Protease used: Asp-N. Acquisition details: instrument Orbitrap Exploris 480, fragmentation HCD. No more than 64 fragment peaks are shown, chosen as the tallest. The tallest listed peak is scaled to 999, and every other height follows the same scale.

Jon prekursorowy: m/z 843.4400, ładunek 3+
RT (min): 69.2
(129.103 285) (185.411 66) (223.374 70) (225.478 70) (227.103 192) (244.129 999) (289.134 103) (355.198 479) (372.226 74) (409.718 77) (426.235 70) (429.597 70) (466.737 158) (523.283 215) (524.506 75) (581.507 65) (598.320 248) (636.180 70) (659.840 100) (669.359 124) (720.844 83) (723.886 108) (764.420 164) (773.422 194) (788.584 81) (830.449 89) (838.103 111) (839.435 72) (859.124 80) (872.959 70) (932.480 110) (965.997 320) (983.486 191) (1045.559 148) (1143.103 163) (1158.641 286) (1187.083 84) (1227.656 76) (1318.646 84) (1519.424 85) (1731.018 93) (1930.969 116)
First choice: GHRPQLENLLC(cam)KVNEAAPEKPQ, 99%
Molecular formula: C108H178N34O34S | Calculated mass: 2527.2965 Da | Precursor error: +0.6 ppm | Intensity explained: 72% | Neutral mass: 2527.298 Da
Annotated peaks: {"244.129": "y(2)+", "355.198": "y(3)-NH3+", "965.997": "b(17)++", "1158.641": "b(10)+", "598.320": "y(5)+", "523.283": "b(9)++", "773.422": "b(13)++", "227.103": "y(2)-NH3+", "983.486": "y(9)+", "764.420": "b(13)-H2O++", "1143.103": "b(20)++", "466.737": "b(8)++", "1045.559": "b(9)+", "669.359": "y(6)+", "932.480": "b(8)+", "723.886": "b(12)++", "289.134": "int. C(cam)K", "659.840": "b(11)++", "830.449": "b(14)++", "409.718": "b(7)++", "372.226": "y(3)+", "426.235": "int. APEK"}